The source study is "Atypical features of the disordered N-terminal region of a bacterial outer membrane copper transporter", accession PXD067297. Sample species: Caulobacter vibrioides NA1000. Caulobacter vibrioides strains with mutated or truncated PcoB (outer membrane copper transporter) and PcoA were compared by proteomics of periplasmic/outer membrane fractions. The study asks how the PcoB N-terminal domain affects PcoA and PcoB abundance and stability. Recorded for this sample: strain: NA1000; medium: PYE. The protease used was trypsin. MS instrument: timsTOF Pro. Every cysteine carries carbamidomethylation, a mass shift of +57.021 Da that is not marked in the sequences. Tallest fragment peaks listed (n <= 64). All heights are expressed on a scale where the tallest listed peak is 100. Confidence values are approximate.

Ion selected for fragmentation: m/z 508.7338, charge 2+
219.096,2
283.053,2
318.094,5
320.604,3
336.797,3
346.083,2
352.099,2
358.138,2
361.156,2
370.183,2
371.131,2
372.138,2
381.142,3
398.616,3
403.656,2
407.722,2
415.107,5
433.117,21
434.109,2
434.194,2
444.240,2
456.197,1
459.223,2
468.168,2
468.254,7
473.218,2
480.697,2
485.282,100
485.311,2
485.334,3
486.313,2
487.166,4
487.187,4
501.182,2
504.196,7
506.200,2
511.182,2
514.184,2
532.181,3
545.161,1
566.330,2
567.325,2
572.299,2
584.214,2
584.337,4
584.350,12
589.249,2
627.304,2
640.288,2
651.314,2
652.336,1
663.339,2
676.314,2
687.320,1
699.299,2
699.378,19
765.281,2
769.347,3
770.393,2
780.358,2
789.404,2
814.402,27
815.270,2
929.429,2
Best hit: SDDDVPNVR [99%]
Mods: none
Chemical formula: C40H65N13O18
Mass error: -3.9 ppm
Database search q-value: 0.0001
Protein match: Ribonuclease R (rnr, A0A0H3CAS2)
Observed mass: 1015.453 Da
Residues whose order the peaks leave open: P6-R9
Peak identities: 318.094: b3, 415.107: b4-H2O, 433.117: b4, 468.254: y4-NH3, 485.282: y4, 514.184: b5-H2O, 532.181: b5, 567.325: y5-NH3, 584.350: y5, 699.378: y6, 814.402: y7, 929.429: y8